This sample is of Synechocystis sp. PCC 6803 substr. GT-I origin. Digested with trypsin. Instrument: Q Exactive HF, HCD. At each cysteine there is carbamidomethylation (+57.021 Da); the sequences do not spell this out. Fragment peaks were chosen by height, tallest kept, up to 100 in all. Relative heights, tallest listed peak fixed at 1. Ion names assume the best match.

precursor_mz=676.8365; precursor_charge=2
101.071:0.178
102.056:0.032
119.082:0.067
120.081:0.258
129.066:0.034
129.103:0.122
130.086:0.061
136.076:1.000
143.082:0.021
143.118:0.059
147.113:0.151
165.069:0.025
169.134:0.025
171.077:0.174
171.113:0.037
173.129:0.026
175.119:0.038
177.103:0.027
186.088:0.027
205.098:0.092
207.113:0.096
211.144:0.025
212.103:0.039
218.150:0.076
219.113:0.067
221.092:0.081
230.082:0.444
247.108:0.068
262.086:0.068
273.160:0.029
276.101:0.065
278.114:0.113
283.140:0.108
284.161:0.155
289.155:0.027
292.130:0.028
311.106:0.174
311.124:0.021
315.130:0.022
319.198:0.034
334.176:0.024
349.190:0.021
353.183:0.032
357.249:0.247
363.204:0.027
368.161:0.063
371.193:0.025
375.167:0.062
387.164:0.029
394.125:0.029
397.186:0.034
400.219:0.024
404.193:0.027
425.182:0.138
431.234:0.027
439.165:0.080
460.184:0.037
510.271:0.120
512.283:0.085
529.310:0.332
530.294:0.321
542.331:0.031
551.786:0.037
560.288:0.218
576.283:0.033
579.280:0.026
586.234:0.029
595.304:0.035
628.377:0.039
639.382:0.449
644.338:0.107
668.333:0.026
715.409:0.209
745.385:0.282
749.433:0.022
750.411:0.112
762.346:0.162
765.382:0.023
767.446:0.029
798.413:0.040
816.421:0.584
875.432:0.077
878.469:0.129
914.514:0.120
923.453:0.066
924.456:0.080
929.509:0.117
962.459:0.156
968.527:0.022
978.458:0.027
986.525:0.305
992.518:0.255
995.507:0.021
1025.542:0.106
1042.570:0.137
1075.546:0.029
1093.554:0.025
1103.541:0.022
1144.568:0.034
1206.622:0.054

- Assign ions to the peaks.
  y1+ = 147.11, y3+ = 357.25, y5+ = 542.33, y6+ = 639.38, y7+ = 767.45, y8+ = 914.51, y9+ = 1042.57, y10++ = 595.30, b2+ = 311.11, b3+ = 439.17, b4+ = 586.23, y1-H2O+ = 129.10, y1-NH3+ = 130.09, y7-NH3+ = 750.41, y9-NH3+ = 1025.54, b2-CH4SO+ = 247.11, b3-CH4SO+ = 375.17, int QPG = 283.14, int QFQ = 404.19, imm Q = 101.07, imm F = 120.08, imm Y = 136.08

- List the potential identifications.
  YM(+15.99)QFQPGQPLK
Estimated confidence: 0.99

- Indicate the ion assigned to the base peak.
  m/z 136.076, ion imm Y, the immonium ion of tyrosine.